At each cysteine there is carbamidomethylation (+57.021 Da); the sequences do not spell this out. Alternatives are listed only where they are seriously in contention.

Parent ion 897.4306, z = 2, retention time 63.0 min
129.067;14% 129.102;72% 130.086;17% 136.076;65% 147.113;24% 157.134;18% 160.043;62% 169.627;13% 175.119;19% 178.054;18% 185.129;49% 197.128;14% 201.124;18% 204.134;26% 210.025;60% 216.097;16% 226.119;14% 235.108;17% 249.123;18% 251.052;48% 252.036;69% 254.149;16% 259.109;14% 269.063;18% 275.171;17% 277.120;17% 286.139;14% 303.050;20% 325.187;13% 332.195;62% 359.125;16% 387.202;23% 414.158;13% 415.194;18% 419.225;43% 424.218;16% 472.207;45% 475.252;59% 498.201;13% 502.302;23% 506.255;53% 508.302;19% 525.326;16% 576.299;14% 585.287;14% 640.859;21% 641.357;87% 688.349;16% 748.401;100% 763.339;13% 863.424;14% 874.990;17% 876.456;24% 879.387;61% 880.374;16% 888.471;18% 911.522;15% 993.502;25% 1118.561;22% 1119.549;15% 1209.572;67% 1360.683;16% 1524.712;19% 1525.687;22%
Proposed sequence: LADGDISESAFADNLQK
Confidence: secure, 99%
Modified residues: none; Monoisotopic mass: 1792.8479 Da; Mass error: -0.7 ppm; Share of listed intensity explained: 21%; Bonds covered: 7 of 16; Neutral mass: 1792.847 Da; Residues whose order the peaks leave open: L1-A2, D3-D5, S7-E8, S9-D13, N14-L15
Peak identities:
129.067;14%(unassigned) 129.102;72%(y1-H2O) 130.086;17%(y1-NH3) 136.076;65%(unassigned) 147.113;24%(y1) 157.134;18%(a2) 160.043;62%(unassigned) 169.627;13%(unassigned) 175.119;19%(unassigned) 178.054;18%(unassigned) 185.129;49%(b2) 197.128;14%(unassigned) 201.124;18%(unassigned) 204.134;26%(unassigned) 210.025;60%(unassigned) 216.097;16%(unassigned) 226.119;14%(unassigned) 235.108;17%(unassigned) 249.123;18%(unassigned) 251.052;48%(unassigned) 252.036;69%(unassigned) 254.149;16%(unassigned) 259.109;14%(unassigned) 269.063;18%(unassigned) 275.171;17%(y2) 277.120;17%(unassigned) 286.139;14%(unassigned) 303.050;20%(unassigned) 325.187;13%(unassigned) 332.195;62%(unassigned) 359.125;16%(unassigned) 387.202;23%(unassigned) 414.158;13%(unassigned) 415.194;18%(unassigned) 419.225;43%(unassigned) 424.218;16%(unassigned) 472.207;45%(b5) 475.252;59%(unassigned) 498.201;13%(unassigned) 502.302;23%(y4) 506.255;53%(unassigned) 508.302;19%(unassigned) 525.326;16%(unassigned) 576.299;14%(unassigned) 585.287;14%(b6) 640.859;21%(unassigned) 641.357;87%(unassigned) 688.349;16%(unassigned) 748.401;100%(unassigned) 763.339;13%(unassigned) 863.424;14%(unassigned) 874.990;17%(unassigned) 876.456;24%(unassigned) 879.387;61%(unassigned) 880.374;16%(unassigned) 888.471;18%(y8-H2O) 911.522;15%(unassigned) 993.502;25%(y9) 1118.561;22%(unassigned) 1119.549;15%(unassigned) 1209.572;67%(y11) 1360.683;16%(unassigned) 1524.712;19%(unassigned) 1525.687;22%(unassigned)

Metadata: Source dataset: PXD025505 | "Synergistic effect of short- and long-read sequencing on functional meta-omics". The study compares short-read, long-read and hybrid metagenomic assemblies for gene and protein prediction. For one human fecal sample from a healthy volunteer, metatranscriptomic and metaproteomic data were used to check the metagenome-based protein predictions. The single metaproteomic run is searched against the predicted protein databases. Conditions of this sample: organism: human gut metagenome; material: feces; clinical group: healthy; extract: protein fraction from sequential DNA/RNA/protein extraction, in-gel tryptic digest. Protease for the digest: trypsin. The peptides were measured on Q Exactive HF.